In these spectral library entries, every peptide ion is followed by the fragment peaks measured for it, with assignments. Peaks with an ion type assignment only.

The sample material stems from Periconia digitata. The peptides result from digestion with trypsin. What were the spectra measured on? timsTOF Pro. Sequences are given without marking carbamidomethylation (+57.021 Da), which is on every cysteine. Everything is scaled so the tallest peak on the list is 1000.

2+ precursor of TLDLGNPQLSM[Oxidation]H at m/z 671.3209
330.16[101] b3
390.14[82] y3
503.23[106] y4
564.26[108] y10²⁺
596.30[38] b6-H2O
597.29[229] b6-NH3
711.38[40] b7
728.34[1000] y6
842.39[245] y7
899.40[584] y8
948.49[46] y9-CH4SO
1012.47[195] y9
1127.50[166] y10
Conf.: very high

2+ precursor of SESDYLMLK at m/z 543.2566
391.23[60] y3
504.32[90] y4
667.38[145] y5
782.41[151] y6
869.44[1000] y7
980.47[115] y8-H2O
998.47[58] y8
Conf.: very high

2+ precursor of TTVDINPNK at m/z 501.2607
341.18[25] y3-NH3
358.20[174] y3
472.24[137] y4
530.28[33] b5
585.33[150] y5
627.30[23] b6-NH3
683.33[37] y6-NH3
700.36[667] y6
782.40[66] y7-NH3
799.42[1000] y7
900.48[53] y8
Conf.: very high

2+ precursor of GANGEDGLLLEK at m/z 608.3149
389.24[139] y3
502.32[203] y4
599.31[308] precursor-H2O²⁺
672.42[221] y6
770.43[130] y7-NH3
787.45[1000] y7
916.49[731] y8
973.51[605] y9
1069.50[157] b11
Conf.: very high